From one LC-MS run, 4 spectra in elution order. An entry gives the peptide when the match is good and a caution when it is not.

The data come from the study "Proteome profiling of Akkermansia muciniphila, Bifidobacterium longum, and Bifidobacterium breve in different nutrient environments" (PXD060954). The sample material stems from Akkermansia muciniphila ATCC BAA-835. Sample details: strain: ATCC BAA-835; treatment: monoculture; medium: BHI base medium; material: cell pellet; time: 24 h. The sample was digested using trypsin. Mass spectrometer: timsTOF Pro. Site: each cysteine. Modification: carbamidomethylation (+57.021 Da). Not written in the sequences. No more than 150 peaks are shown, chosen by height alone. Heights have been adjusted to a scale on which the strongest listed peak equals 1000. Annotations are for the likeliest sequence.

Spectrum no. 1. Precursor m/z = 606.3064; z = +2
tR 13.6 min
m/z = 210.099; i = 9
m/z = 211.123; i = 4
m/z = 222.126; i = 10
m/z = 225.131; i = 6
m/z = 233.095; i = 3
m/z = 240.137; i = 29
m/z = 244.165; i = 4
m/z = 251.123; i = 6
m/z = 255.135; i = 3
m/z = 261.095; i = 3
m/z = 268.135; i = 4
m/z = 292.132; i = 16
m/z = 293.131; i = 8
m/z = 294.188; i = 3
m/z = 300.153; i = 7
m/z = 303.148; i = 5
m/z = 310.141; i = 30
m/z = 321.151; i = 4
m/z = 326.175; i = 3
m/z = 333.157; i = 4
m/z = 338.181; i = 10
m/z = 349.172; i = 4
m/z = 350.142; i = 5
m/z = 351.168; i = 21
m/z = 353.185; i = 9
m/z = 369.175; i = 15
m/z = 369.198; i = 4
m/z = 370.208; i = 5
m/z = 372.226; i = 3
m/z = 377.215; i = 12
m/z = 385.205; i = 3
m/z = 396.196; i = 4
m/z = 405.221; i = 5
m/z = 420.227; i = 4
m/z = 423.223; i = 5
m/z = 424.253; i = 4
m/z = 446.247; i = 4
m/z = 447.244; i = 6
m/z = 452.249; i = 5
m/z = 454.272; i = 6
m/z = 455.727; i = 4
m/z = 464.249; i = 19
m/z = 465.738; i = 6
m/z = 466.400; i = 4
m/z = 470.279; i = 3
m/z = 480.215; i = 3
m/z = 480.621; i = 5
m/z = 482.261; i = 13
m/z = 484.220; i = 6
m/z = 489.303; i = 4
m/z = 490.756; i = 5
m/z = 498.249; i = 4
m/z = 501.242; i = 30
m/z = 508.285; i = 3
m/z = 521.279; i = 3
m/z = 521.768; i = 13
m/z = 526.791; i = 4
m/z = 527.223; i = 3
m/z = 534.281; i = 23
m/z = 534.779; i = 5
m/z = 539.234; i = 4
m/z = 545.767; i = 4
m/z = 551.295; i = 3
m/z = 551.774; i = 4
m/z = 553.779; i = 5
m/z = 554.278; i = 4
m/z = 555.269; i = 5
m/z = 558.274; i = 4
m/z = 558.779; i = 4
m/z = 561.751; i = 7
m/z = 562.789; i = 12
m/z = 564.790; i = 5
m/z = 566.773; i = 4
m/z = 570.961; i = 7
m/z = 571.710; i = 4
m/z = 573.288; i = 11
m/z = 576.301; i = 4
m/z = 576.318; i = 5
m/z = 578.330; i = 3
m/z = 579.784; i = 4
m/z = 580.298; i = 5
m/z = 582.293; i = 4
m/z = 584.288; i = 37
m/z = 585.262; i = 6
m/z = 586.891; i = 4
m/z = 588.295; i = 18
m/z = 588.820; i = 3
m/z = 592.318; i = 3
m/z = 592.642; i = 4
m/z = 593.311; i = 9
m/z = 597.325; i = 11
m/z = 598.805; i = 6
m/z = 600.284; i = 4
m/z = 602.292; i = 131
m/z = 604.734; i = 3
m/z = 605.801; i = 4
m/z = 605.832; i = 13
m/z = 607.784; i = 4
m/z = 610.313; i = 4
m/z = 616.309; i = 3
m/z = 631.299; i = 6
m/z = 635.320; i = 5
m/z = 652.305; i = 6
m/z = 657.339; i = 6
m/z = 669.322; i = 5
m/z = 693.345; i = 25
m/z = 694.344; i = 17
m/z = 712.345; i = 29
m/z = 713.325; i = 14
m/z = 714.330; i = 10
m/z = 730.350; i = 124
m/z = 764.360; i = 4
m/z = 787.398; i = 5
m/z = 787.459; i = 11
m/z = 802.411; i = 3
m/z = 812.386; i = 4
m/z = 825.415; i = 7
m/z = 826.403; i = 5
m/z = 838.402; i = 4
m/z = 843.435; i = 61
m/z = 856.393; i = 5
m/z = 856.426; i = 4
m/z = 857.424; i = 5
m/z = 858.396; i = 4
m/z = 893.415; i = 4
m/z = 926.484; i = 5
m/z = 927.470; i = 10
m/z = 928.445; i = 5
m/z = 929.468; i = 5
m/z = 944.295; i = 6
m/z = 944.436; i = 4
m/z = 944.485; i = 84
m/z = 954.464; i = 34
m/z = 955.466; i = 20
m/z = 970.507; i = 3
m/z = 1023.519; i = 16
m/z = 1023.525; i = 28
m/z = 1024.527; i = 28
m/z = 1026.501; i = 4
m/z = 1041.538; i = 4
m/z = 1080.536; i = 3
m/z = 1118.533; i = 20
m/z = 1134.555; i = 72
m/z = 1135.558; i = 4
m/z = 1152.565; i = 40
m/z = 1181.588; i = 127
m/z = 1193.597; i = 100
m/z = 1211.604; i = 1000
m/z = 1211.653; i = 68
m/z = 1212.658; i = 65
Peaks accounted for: a_3+ = 240.137, y_2-NH3+ = 321.151, y_2+ = 338.181, b_4-H2O+ = 351.168, b_4+ = 369.175, b_5-H2O+ = 464.249, b_5+ = 482.261, y_3-NH3+ = 484.220, y_3+ = 501.242, y_9-H2O++ = 553.779, y_9-H2O++ isotope = 554.278, y_9++ = 562.789, y_4-H2O+ = 584.288, y_4-NH3+ = 585.262, y_4+ = 602.292, b_6+ = 610.313, y_5-H2O+ = 712.345, y_5-NH3+ = 713.325, y_5-NH3+ isotope = 714.330, y_5+ = 730.350, y_6-H2O+ = 825.415, y_6-NH3+ = 826.403, y_6+ = 843.435, b_8-H2O+ = 856.426, y_7+ = 944.485, y_8-H2O+ = 1023.525, y_8-H2O+ isotope = 1024.527, y_8+ = 1041.538, precursor+ = 1211.604
First choice: ST[Dehydrated]PTLQTYYR
Confidence: fair, 80%

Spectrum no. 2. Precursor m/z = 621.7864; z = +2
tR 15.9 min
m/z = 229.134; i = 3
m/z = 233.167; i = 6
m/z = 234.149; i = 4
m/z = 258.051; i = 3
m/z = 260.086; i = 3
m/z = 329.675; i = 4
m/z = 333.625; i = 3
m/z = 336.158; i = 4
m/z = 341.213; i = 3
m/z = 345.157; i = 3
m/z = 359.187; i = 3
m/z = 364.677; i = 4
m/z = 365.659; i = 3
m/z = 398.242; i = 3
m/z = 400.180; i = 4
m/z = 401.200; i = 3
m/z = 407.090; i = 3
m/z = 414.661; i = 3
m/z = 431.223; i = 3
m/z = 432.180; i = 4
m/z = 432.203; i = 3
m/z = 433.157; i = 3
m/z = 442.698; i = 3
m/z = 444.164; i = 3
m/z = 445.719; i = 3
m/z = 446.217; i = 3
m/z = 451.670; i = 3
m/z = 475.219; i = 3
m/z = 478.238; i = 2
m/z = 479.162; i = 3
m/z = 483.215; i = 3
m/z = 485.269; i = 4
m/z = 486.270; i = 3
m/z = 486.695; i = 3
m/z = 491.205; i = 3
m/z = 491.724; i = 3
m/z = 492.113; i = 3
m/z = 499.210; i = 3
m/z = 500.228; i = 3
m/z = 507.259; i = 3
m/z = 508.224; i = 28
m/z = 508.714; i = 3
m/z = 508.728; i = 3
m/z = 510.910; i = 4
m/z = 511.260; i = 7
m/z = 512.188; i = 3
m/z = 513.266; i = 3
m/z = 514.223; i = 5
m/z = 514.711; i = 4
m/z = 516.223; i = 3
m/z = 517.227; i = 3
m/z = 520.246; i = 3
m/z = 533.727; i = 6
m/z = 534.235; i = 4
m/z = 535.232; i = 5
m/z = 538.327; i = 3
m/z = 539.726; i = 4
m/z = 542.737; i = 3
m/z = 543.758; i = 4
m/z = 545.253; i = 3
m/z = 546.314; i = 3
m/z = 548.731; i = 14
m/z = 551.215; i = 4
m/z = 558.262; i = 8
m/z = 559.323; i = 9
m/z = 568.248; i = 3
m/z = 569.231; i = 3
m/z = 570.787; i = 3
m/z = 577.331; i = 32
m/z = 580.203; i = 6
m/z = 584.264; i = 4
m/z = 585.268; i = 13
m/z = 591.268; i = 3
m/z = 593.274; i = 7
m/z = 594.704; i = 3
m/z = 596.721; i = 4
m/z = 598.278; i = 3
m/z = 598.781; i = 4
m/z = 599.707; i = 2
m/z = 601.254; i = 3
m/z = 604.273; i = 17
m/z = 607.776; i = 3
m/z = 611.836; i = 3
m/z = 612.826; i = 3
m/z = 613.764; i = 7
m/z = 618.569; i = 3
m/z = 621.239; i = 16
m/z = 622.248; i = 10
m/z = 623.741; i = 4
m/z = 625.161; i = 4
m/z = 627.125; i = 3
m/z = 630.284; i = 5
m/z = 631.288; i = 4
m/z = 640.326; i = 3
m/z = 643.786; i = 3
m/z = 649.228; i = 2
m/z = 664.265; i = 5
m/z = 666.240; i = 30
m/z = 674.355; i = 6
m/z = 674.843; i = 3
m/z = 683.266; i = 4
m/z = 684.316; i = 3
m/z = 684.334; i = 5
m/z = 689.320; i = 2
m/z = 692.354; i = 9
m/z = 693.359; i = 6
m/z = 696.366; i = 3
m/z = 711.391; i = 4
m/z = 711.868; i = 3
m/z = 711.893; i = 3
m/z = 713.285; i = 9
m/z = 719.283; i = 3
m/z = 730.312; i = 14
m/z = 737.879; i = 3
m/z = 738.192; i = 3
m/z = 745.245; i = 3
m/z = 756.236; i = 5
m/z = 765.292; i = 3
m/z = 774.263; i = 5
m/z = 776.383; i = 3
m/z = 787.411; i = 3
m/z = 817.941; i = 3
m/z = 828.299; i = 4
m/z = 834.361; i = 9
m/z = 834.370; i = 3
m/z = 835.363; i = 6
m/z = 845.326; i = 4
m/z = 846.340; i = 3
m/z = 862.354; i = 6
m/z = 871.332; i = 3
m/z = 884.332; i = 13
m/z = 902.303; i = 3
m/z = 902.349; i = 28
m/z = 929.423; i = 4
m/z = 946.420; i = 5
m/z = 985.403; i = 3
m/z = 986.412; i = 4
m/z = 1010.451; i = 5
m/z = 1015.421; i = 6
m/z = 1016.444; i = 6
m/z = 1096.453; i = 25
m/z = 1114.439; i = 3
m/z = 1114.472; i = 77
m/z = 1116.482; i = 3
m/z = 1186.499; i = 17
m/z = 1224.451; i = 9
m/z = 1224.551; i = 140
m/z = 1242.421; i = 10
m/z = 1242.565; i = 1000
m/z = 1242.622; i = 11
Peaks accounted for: b_4+ = 341.213, y_6++ = 365.659, b_5+ = 398.242, y_7-NH3++ = 414.661, a_6+ = 485.269, a_6+ isotope = 486.270, y_9-H2O++ = 499.210, y_9++ = 508.224, y_9++ isotope = 508.728, b_6+ = 513.266, y_5-H2O+ = 559.323, y_5+ = 577.331, y_11-H2O++ = 584.264, y_11++ = 593.274, b_7+ = 666.240, y_6-NH3+ = 713.285, y_6+ = 730.312, y_7-NH3+ = 828.299, a_9+ = 834.361, a_9+ isotope = 835.363, y_7+ = 845.326, b_9+ = 862.354, y_8-H2O+ = 884.332, y_8+ = 902.349, y_9+ = 1015.421, b_11+ = 1096.453, precursor+ = 1242.565
First choice: GAVIGDDPVFSK, carrying a calcium ion in place of two protons (+37.947 Da) at an undetermined site
Confidence: tentative, 40%

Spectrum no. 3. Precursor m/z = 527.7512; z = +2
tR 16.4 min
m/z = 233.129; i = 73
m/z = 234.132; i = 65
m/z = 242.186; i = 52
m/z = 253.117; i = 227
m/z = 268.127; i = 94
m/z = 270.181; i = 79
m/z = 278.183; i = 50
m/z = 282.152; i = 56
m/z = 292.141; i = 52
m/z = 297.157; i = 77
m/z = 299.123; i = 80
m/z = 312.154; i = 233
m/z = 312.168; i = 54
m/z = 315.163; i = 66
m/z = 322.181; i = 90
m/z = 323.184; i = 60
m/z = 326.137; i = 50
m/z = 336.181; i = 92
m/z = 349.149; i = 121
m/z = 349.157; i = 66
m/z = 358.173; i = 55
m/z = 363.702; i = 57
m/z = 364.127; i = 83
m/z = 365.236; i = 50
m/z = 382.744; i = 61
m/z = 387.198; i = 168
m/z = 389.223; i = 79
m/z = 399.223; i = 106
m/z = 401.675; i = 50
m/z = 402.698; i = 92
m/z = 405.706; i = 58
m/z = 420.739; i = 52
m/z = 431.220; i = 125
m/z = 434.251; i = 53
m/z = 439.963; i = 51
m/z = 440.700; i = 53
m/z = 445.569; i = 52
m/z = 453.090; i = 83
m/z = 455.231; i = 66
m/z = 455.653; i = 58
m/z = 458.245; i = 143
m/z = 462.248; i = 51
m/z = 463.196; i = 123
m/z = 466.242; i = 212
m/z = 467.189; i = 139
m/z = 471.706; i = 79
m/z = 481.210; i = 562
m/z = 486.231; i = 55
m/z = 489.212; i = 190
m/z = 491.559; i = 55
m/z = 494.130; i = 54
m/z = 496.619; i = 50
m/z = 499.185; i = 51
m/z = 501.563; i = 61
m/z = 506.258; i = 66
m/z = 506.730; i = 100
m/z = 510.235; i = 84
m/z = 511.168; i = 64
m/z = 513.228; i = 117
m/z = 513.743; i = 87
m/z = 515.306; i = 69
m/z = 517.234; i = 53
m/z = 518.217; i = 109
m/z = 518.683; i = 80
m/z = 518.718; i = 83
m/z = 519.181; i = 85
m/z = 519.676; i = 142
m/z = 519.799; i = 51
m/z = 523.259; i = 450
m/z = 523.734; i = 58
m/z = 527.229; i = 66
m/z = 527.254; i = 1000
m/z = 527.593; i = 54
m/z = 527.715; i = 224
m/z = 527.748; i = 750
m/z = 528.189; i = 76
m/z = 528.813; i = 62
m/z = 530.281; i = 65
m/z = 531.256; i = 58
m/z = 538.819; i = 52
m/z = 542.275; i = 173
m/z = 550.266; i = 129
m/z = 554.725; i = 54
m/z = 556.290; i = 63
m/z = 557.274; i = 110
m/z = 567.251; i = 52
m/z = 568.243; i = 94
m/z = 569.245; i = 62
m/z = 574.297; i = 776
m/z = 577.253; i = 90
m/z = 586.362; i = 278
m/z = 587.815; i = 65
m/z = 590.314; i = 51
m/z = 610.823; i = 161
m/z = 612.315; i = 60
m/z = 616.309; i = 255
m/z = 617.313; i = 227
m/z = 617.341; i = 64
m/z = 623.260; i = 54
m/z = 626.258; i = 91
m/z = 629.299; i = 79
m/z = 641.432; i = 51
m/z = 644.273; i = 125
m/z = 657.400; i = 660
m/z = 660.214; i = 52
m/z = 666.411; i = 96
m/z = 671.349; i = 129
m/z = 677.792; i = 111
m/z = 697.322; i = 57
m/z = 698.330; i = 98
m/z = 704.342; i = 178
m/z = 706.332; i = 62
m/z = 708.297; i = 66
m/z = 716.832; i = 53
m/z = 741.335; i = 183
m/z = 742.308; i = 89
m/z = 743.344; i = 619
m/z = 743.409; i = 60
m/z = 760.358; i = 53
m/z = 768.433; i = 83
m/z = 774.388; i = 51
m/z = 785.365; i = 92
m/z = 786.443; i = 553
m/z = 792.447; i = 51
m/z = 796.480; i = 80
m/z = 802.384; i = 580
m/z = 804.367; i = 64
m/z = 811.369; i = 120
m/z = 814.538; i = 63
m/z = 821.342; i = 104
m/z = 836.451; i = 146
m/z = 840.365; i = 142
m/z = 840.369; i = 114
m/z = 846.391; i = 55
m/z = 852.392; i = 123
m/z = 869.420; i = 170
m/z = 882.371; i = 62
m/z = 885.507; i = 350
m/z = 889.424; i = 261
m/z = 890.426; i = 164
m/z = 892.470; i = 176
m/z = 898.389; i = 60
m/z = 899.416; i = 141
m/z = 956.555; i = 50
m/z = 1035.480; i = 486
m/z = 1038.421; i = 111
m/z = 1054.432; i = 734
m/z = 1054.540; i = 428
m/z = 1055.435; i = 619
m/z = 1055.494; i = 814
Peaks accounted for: y_2+ = 253.117, b_3-NH3+ = 297.157, b_6++ = 336.181, int PYP = 358.173, y_4-H2O+ = 463.196, y_4+ = 481.210, int PYPM = 489.212, b_5-H2O+ = 556.290, b_5-NH3+ = 557.274, b_5+ = 574.297, y_5-H2O+ = 626.258, y_5+ = 644.273, b_6+ = 671.349, b_7-NH3+ = 785.365, b_7+ = 802.384, y_7-NH3+ = 852.392, y_7+ = 869.420, b_8+ = 889.424, b_8+ isotope = 890.426
First choice: ANKPYPMSF
Confidence: firm, 99%
Protein's organism: Akkermansia muciniphila | Termini: one end was not made by the enzyme

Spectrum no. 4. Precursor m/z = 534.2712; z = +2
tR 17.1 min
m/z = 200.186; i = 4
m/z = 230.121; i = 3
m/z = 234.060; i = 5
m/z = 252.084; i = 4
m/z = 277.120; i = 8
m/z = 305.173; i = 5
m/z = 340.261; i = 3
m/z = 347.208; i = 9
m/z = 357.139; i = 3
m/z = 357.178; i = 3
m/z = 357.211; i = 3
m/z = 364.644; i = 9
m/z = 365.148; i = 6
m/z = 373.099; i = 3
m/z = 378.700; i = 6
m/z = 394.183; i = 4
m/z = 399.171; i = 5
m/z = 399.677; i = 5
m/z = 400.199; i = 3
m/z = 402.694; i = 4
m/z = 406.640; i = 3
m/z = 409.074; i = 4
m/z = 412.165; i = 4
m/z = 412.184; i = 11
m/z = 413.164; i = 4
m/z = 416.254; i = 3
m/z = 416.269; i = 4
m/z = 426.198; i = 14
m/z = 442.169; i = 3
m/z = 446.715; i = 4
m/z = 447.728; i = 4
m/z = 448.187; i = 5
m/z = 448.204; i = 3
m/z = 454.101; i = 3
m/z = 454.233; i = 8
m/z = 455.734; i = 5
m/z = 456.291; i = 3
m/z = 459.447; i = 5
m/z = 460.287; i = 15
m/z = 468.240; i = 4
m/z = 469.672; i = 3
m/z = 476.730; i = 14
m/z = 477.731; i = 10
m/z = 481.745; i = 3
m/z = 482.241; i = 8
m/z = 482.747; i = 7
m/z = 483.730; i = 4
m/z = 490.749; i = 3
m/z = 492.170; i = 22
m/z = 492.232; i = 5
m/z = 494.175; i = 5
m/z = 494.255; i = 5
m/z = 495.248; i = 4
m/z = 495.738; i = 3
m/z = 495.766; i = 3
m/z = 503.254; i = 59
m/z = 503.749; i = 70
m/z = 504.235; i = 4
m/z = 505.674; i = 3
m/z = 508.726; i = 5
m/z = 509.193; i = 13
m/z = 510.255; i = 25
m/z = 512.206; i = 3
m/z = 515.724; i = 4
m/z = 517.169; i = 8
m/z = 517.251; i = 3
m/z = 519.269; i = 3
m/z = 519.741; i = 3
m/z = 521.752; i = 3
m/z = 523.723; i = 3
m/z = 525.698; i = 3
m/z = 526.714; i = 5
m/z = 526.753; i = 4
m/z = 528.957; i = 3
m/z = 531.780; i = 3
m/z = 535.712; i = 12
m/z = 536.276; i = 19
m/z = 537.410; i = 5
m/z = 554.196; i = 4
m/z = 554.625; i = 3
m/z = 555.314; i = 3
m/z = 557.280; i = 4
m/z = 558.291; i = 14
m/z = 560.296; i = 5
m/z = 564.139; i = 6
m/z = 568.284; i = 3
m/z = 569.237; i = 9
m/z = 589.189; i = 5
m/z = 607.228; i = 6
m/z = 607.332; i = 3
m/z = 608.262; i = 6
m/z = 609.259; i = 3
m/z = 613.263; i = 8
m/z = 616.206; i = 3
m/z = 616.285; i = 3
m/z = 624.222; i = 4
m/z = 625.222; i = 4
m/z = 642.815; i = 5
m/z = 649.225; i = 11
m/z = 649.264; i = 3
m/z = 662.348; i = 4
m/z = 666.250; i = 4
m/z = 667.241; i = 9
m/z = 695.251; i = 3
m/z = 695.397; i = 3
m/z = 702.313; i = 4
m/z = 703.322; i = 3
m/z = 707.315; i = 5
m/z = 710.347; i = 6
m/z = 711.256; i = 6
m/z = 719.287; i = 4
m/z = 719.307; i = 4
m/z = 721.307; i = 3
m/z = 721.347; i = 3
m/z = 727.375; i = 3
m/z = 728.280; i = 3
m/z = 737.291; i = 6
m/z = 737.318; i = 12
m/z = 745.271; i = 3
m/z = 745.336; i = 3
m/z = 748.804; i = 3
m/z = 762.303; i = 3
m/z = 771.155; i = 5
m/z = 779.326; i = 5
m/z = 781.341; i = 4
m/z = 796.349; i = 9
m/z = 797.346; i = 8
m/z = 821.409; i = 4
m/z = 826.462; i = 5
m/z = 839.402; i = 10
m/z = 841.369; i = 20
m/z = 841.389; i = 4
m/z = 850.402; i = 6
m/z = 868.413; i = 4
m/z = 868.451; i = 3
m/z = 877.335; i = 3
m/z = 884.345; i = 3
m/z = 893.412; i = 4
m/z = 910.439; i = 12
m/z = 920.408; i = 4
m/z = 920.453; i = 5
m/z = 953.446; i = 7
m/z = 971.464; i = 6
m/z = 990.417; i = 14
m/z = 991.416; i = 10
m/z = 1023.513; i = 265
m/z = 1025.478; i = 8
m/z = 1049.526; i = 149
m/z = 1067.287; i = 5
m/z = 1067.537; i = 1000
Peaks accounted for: b_3+ = 340.261, y_3+ = 347.208, y_6++ = 364.644, y_6++ isotope = 365.148, y_7-H2O++ = 412.184, y_4+ = 460.287, b_5+ = 608.262, y_5+ = 613.263, y_6-NH3+ = 711.256, b_6+ = 721.347, y_6+ = 728.280, y_7+ = 841.369, b_8+ = 893.412, precursor+ = 1067.537
First choice: IIIDDLTAR with a calcium ion in place of two protons (+37.947 Da); the site is not settled
Confidence: tentative, 40%